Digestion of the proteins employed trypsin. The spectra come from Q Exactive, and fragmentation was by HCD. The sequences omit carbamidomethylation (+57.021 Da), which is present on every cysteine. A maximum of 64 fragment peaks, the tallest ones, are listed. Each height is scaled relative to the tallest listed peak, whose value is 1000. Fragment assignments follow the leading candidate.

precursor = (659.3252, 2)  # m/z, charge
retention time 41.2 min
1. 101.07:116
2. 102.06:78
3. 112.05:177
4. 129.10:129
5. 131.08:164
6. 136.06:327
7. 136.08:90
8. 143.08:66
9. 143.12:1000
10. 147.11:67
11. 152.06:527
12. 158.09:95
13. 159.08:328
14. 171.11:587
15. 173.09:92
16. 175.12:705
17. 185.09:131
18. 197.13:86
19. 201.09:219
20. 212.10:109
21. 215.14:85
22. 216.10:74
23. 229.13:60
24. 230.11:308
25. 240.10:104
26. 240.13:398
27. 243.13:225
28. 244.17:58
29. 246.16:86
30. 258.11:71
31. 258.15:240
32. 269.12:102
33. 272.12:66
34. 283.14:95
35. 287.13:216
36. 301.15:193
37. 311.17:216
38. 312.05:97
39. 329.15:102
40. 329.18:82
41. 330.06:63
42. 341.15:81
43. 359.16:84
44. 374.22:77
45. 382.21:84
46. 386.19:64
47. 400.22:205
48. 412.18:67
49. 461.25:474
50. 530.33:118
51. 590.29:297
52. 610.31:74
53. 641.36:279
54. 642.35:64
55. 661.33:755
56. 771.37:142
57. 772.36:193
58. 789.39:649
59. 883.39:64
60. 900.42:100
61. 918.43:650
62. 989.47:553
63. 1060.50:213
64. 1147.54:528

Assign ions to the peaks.
143.12 a2
661.33 y6
175.12 y1
918.43 y8
789.39 y7
171.11 b2
989.47 y9
1147.54 y11
461.25 y4
240.13 b3-H2O
159.08 internal SA
230.11 internal SAA
590.29 y5
258.15 b3
201.09 internal AE
287.13 internal SQA
311.17 b4-H2O
1060.50 y10
400.22 b5
772.36 y7-NH3
131.08 internal SA-CO
771.37 y7-H2O
101.07 imm Q
212.10 internal SAA-H2O
240.10 internal EQ-H2O
269.12 internal SQA-H2O
329.15 internal AEQ
900.42 y8-H2O
158.09 y1-NH3
173.09 internal AE-CO
246.16 y2
359.16 internal SAAE
382.21 b5-H2O
329.18 b4
102.06 imm E
374.22 y3
216.10 internal SQ
258.11 internal EQ
272.12 internal AAE
143.08 internal AA
386.19 y7-H2O²⁺
229.13 y2-NH3

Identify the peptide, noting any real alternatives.
1) AVSAAEQAESQAR, probability 0.99

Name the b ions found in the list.
b2, b3, b4 and b5.

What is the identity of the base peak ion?
The signal at m/z 143.12 is annotated a2: the first 2 residues (AV), charge 1+, minus CO.

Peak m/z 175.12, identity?
You are looking at y1 at m/z 175.12, which corresponds to the last residue (R), charge 1+.